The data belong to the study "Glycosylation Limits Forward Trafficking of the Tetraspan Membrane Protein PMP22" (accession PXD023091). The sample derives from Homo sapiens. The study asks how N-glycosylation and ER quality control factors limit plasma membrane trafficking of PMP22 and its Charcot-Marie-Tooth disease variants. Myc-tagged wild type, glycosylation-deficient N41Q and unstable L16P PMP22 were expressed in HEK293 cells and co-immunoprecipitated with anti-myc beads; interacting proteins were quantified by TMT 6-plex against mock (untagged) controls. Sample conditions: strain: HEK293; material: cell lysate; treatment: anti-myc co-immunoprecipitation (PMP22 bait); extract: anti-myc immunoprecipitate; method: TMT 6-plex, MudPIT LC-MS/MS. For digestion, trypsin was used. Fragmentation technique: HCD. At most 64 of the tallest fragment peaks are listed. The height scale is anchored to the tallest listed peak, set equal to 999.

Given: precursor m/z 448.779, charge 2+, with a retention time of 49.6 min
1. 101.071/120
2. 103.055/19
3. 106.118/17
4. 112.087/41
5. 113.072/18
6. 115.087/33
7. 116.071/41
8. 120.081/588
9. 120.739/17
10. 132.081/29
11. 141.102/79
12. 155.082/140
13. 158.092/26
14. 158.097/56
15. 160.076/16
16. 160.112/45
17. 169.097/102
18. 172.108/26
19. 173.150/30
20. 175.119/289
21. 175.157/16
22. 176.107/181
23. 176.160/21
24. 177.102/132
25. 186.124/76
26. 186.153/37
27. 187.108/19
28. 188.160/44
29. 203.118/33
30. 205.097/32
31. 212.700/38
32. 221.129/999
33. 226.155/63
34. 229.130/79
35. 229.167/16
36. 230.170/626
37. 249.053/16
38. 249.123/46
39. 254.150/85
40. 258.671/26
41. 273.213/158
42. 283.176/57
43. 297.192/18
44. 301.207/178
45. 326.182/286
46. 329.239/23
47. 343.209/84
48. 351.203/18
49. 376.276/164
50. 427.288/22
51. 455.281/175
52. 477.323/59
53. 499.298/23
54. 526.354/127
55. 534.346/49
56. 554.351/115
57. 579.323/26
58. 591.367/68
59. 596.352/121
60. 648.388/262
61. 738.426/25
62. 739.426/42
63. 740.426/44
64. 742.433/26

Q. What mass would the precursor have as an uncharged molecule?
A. 895.543 Da, where the mass equals 2 times (m/z − 1.00728).

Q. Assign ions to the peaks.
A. 175.119 y1, 343.209 y3, 499.298 y5, 596.352 y6, 301.207 b1, 455.281 b3, 554.351 b4, 158.092 y1-NH3, 229.130 y2-NH3, 326.182 y3-NH3, 579.323 y6-NH3, 273.213 a1, 427.288 a3, 526.354 a4, 254.150 internal PGV, 351.203 internal PGVP, 112.087 R-NH3 immonium, 230.170 cleaved tag

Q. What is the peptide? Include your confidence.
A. {"[+229.1629]-APGVPAR": "95%"}

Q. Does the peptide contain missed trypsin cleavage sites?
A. Zero.

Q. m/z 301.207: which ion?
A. At m/z 301.207 the ion is b1, which denotes the first residue (A), charge 1+.

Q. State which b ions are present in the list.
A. b1, b3 and b4.

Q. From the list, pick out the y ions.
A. y1, y3, y5 and y6.